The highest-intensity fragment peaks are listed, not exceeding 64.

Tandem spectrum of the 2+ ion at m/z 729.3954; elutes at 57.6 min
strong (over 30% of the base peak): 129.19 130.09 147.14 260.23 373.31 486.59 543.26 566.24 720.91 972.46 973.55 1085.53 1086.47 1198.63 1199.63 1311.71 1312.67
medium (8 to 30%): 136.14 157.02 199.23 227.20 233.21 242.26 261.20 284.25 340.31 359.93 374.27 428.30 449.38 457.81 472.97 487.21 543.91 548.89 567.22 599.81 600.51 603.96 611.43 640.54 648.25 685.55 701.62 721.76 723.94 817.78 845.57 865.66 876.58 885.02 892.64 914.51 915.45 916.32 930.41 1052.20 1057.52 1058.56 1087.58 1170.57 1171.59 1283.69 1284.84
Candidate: RYMDYSVGILIK
Estimated probability: 99%
Alternatives: none in contention
Modified residues: none
Theoretical neutral mass: 1456.7748 Da
Precursor mass error: +1.0 ppm
Intensity explained: 58%
Bond coverage: 6 of 11
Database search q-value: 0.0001
Order not fixed by the main ion series: R1-D4, Y5-V7
Ion assignments:
m/z 129.19: a1
m/z 136.14: immonium Y
m/z 147.14: y1
m/z 242.26: y2-H2O
m/z 260.23: y2
m/z 373.31: y3
m/z 374.27: y3 isotope
m/z 486.59: y4 or b8++
m/z 543.26: b9++ or y5
m/z 566.24: b4
m/z 567.22: b4 isotope
m/z 599.81: b10++
m/z 892.64: y8
m/z 915.45: b7
m/z 972.46: b8
m/z 973.55: b8 isotope
m/z 1057.52: a9
m/z 1085.53: b9
m/z 1086.47: b9 isotope
m/z 1198.63: b10
m/z 1283.69: y11-H2O or a11
m/z 1311.71: b11
m/z 1312.67: b11 isotope

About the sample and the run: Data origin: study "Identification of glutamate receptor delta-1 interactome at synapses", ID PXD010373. The sample originates from Mus musculus. Experimental condition: strain: Swiss; material: brain synaptic membrane fraction; time: postnatal day 15; extract: immunoprecipitation, on-bead tryptic digest. Digest: trypsin. Acquisition details: instrument Orbitrap Fusion Lumos, fragmentation HCD. MS2 resolution: low (0.5 m/z tolerance).